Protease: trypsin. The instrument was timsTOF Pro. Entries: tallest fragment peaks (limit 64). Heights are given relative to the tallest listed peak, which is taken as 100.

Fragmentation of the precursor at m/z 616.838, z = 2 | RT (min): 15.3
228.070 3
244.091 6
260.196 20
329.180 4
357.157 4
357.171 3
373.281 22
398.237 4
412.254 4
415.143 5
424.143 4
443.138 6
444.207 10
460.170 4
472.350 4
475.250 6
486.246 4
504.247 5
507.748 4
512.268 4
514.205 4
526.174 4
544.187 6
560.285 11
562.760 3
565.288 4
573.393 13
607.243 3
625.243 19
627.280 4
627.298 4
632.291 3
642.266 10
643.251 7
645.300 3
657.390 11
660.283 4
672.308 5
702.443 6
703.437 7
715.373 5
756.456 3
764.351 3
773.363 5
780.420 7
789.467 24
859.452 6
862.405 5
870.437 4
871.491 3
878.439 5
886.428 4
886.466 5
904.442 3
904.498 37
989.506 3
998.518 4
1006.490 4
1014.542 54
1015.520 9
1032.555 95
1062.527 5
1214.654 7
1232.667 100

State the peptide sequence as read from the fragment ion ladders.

The uncharged mass of the precursor at m/z 616.838 (2+) is 1231.661 Da.

For the y series, read from the C-terminus and start from water plus a proton (19.018):
y2 260.196: +241.178 = tentatively K + L/I, order unknown
y3 373.281: +113.085 = L/I
y4 472.350: +99.069 = V
y5 573.393: +101.043 = T
y6 702.443: +129.050 = E
y7 789.467: +87.024 = S
y8 904.498: +115.031 = D
y9 1032.555: +128.057 = Q
Mass difference, last y ion to MH+: 200.11 = tentatively L/I + S, or T + V, order unknown

b fragments, read from the N-terminus, starting with one proton (1.007):
b ion 329.180: +328.173 = an unresolved gap
b ion 444.207: +115.027 = D
b ion 660.283: +216.076 = tentatively D + T, or E + S, order unknown

Combined: [200.11]QDSETVL[241.178]. These steps give only the mass of each gap. L is written for L/I.

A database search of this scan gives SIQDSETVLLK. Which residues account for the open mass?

200.11 Da is SI, whose residues add up to 200.116.
241.178 Da is LK, whose residues add up to 241.179.
Its calculated mass is 1231.666 Da, and the precursor gives 1231.661.

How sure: confident
Peak labels: 260.196 = y2 +LK, 373.281 = y3 +L, 472.350 = y4 +V, 573.393 = y5 +T, 702.443 = y6 +E, 789.467 = y7 +S, 904.498 = y8 +D, 1032.555 = y9 +Q, 329.180 = b3 +SIQ, 444.207 = b4 +D, 660.283 = b6 +SE, 1014.542 = y9-H2O, 1015.520 = y9-NH3, 514.205 = b5-NH3, 642.266 = b6-H2O, 643.251 = b6-NH3, 632.291 = a6, 1232.667 = p, 244.091 = QD internal, 460.170 = QDSE internal